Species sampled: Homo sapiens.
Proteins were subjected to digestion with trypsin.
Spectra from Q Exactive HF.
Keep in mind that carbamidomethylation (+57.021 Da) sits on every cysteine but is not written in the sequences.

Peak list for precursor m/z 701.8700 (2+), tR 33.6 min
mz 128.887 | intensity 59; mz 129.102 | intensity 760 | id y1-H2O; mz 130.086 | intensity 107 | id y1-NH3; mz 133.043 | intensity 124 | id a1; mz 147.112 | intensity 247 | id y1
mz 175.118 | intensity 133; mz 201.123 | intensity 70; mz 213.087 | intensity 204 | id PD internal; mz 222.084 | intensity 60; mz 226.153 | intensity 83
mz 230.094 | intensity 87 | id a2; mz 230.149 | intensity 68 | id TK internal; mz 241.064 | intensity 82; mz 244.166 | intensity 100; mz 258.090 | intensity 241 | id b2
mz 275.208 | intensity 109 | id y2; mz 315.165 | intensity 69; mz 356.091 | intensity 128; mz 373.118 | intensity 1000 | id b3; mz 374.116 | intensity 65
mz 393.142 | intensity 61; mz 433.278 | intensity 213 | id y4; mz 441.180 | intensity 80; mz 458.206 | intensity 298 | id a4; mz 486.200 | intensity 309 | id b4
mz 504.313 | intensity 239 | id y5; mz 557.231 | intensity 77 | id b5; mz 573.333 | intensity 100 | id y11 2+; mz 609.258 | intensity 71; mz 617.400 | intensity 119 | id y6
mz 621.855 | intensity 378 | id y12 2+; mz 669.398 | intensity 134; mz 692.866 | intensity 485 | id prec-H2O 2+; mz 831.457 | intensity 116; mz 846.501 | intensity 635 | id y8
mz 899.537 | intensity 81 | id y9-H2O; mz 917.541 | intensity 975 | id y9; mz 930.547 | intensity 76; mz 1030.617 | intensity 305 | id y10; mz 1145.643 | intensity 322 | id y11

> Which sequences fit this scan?
CPDIATQLAGTKK (0.99)